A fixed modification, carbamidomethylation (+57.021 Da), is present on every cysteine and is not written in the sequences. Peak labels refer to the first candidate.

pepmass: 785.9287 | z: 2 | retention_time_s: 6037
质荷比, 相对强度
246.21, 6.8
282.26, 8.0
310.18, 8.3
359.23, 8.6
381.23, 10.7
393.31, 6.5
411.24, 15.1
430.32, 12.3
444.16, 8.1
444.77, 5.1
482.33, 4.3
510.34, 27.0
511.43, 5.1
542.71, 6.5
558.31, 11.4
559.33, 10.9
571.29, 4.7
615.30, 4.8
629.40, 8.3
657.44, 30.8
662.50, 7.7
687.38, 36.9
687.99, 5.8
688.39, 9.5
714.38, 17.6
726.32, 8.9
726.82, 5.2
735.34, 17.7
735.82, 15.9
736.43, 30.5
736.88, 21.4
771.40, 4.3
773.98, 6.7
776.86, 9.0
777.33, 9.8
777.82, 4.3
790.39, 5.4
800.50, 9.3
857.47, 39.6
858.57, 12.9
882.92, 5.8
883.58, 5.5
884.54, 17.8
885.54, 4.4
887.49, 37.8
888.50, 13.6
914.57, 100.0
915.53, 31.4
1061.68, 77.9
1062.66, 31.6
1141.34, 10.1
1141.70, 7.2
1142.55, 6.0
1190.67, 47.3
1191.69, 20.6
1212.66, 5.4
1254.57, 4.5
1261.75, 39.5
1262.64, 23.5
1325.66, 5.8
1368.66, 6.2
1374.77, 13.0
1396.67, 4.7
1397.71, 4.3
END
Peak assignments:
m/z 246.21: y2 +AR
m/z 359.23: y3 +L
m/z 430.32: y4 +A
m/z 559.33: y5 +E
m/z 687.38: y6 +Q
m/z 800.50: y7 +I
m/z 857.47: y8 +G
m/z 914.57: y9 +G
m/z 1061.68: y10 +F
m/z 1190.67: y11 +E
m/z 1261.75: y12 +A
m/z 1374.77: y13 +I
m/z 687.99: y13(2+)
m/z 736.43: y14(2+) +P
m/z 310.18: b3 +VPI
m/z 381.23: b4 +A
m/z 510.34: b5 +E
m/z 657.44: b6 +F
m/z 714.38: b7 +G
m/z 771.40: b8 +G
m/z 884.54: b9 +I
m/z 1141.70: b11 +QE
m/z 1212.66: b12 +A
m/z 1325.66: b13 +L
m/z 1396.67: b14 +A
m/z 282.26: a3
m/z 482.33: a5
m/z 629.40: a6
m/z 776.86: prec-H2O(2+)
m/z 511.43: b5 iso1
m/z 858.57: y8 iso1
m/z 885.54: b9 iso1
m/z 915.53: y9 iso1
m/z 1062.66: y10 iso1
m/z 1142.55: b11 iso1
m/z 1191.69: y11 iso1
m/z 1262.64: y12 iso1
m/z 1397.71: b14 iso1
Ranking:
* VPIAEFGGIQEALAR	near certain
Modifications: none; Molecular formula: C71H115N19O21; Taxon: Prymnesium parvum; Neutral mass: 1569.843 Da; Order not shown by the fragments: none

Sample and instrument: Organism of origin: Prymnesium parvum. Conditions of this sample: strain: 12B1; material: lyophilized cell pellet; extract: tryptic peptides (urea/SDS lysate). The peptides come from proteins digested with trypsin. Mass spectrometer: Orbitrap Fusion. Fragmentation method: CID. Fragment m/z values are accurate only to about 0.5.